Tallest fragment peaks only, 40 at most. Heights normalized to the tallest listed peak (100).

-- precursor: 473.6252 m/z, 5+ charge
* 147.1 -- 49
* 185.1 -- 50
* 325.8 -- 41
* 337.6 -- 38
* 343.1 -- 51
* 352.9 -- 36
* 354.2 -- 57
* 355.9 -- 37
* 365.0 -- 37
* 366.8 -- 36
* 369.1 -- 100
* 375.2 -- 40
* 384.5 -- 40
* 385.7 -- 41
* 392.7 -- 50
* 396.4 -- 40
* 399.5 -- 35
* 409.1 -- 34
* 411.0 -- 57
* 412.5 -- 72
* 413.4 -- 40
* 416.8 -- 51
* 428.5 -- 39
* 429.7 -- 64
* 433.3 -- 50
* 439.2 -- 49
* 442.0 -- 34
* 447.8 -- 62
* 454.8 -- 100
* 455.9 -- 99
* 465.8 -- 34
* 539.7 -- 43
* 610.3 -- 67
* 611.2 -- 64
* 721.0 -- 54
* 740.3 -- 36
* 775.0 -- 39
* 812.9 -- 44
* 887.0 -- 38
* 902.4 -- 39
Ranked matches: unassigned

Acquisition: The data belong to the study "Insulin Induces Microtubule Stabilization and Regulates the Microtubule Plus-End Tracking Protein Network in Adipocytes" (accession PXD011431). Species in the dataset: Rattus norvegicus and Mus musculus. Low-resolution MS/MS; allow 0.5 m/z on fragment masses.